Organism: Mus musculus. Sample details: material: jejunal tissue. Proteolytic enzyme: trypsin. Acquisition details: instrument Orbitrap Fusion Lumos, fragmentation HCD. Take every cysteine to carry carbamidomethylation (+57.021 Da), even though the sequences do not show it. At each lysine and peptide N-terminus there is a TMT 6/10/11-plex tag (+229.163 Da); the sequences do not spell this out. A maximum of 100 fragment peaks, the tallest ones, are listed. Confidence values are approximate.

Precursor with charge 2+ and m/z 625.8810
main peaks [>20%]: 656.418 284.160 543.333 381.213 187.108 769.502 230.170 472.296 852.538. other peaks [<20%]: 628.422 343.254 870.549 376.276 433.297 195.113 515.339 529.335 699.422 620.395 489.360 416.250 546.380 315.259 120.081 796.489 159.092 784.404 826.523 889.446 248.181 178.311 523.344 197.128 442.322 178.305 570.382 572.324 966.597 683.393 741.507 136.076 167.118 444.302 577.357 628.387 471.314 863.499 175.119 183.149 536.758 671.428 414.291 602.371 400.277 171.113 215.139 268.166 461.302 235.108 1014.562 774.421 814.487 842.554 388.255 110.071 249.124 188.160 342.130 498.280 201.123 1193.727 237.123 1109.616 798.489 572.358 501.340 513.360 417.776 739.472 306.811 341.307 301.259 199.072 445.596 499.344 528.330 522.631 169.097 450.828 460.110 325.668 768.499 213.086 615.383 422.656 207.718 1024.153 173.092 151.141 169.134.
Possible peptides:
* LEAIITPPPA (confident, 99%)
Theoretical neutral mass: 1249.7485 Da; Matched intensity: 67%; Protein: Core histone macro-H2A.1 (Macroh2a1, Q9QZQ8); Precursor neutral mass: 1249.747 Da; Cleavage: one end was not made by the enzyme
Assigned peaks: PP-CO internal (167.118), y2-H2O (169.097), y2 (187.108), PP internal (195.113), IT-H2O internal (197.128), IT internal (215.139), tag ion (230.170), y3 (284.160), a1 (315.259), b1 (343.254), y4 (381.213), a2 (444.302), b2 (472.296), a3 (515.339), b3 (543.333), a4 (628.422), b4 (656.418), a5 (741.507), b5 (769.502), a6 (842.554), b6-H2O (852.538), b6 (870.549)